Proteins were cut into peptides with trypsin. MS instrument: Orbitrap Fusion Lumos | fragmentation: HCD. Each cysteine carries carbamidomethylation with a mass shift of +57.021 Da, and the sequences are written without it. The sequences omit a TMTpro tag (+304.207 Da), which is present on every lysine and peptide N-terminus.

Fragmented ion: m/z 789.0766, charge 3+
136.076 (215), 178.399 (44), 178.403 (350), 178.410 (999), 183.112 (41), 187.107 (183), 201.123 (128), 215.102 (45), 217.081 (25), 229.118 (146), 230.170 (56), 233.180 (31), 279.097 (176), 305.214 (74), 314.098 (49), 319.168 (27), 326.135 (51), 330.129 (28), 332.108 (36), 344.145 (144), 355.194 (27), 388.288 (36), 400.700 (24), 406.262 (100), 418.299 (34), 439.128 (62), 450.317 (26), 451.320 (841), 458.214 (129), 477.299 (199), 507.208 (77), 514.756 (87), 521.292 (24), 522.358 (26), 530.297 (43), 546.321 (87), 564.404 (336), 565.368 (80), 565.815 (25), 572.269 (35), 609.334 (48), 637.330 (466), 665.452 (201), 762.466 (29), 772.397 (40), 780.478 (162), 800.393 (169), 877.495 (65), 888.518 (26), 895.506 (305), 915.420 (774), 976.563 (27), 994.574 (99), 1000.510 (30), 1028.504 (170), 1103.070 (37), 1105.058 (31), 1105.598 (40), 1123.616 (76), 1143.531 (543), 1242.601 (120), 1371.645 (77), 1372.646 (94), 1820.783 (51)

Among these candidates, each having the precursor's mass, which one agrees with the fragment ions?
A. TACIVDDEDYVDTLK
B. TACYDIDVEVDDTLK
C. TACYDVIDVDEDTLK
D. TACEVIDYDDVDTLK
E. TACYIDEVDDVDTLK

B
b and y ion matches: 7 for A, 16 for B, 11 for C, 9 for D and 11 for E.

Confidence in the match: 0.99
Peak identities:
m/z 451.320: y1
m/z 564.404: y2
m/z 665.452: y3
m/z 780.478: y4
m/z 895.506: y5
m/z 994.574: y6
m/z 1123.616: y7
m/z 406.262: b1
m/z 477.299: b2
m/z 637.330: b3
m/z 800.393: b4
m/z 915.420: b5
m/z 1028.504: b6
m/z 1143.531: b7
m/z 1242.601: b8
m/z 1371.645: b9
m/z 762.466: y4-H2O
m/z 877.495: y5-H2O
m/z 976.563: y6-H2O
m/z 1105.598: y7-H2O
m/z 609.334: a3
m/z 772.397: a4
m/z 1000.510: a6
m/z 187.107: DV-CO internal
m/z 201.123: DI-CO internal
m/z 215.102: DV internal
m/z 217.081: DT internal
m/z 229.118: DI internal
m/z 279.097: YD internal
m/z 314.098: DDT-H2O internal
m/z 330.129: VDD internal
m/z 332.108: DDT internal
m/z 344.145: DID internal
m/z 439.128: CYD internal
m/z 507.208: YDID internal
m/z 136.076: Y immonium
m/z 305.214: whole tag
m/z 1372.646: b9 isotope